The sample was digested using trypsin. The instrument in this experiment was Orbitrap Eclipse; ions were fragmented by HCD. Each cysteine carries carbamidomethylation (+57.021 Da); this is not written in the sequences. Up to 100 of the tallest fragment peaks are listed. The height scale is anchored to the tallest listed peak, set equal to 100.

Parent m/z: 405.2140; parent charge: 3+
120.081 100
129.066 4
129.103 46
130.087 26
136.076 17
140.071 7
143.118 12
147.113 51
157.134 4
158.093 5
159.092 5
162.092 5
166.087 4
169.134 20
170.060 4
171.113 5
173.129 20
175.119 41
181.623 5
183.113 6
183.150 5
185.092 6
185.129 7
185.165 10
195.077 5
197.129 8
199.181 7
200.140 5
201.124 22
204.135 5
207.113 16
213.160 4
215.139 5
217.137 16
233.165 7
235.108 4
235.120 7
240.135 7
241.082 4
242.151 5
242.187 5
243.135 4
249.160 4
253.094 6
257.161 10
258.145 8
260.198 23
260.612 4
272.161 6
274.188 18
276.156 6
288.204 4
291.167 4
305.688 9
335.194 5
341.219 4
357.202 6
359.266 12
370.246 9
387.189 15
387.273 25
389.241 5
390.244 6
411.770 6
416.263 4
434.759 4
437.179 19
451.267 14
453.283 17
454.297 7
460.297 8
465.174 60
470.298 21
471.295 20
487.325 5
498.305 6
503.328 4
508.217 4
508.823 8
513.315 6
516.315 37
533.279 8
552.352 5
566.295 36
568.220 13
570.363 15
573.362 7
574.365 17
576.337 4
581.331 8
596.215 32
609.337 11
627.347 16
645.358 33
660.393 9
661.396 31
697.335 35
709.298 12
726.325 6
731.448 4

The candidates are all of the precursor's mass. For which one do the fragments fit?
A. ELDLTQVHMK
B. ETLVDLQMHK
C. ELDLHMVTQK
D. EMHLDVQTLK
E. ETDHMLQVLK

E, ETDHMLQVLK. Tally of matched b and y ions: 2 for A, 1 for B, 2 for C, 2 for D and 6 for E.

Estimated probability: 99%
Peak assignments: 465.174 = b4-H2O; 147.113 = y1; 129.103 = y1-H2O; 596.215 = b5-H2O; 130.087 = y1-NH3; 260.198 = y2; 470.298 = y4-NH3; 359.266 = y3; 709.298 = b6-H2O; 242.187 = y2-H2O; 487.325 = y4; 434.759 = y7(2+); 731.448 = y6
Probably co-isolated: KQITVEELVR (3+), giving 175.119 = y1; 257.161 = b2; 274.188 = y2; 370.246 = b3; 387.273 = y3; 471.295 = b4; 516.315 = y4; 570.363 = b5; 645.358 = y5